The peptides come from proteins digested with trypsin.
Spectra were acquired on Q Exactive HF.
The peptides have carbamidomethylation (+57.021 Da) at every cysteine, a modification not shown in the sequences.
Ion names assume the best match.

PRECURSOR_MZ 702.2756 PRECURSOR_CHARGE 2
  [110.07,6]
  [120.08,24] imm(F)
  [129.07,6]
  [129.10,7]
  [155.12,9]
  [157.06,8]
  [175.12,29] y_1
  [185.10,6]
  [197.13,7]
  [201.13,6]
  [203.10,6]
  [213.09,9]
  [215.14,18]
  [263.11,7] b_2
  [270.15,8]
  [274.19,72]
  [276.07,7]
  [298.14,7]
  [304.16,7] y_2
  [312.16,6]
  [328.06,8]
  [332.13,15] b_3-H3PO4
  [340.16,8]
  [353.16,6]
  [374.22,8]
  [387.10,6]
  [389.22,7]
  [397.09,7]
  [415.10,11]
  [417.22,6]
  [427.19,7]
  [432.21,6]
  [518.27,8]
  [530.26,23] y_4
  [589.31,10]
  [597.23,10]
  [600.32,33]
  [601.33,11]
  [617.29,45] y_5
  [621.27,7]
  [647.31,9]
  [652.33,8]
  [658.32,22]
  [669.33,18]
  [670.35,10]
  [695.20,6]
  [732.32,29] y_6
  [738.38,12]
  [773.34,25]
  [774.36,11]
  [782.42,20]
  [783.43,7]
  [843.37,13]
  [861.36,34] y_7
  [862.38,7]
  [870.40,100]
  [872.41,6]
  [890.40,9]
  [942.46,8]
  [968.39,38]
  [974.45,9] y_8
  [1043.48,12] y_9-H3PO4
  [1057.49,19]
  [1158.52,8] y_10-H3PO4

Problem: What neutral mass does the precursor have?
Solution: With 1.00728 as the proton mass, (m/z − 1.00728) × 2 = 1402.537 Da.

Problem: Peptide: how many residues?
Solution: The peptide has 11 residues.

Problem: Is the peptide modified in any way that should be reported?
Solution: Yes - phosphorylation on S3.

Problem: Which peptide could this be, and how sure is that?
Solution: FDS(+79.97)LEDSPEER (confidence 0.99)

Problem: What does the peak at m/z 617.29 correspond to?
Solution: Ion: y_5. m/z: 617.29. Corresponds to the last 5 residues (SPEER), charge 1+.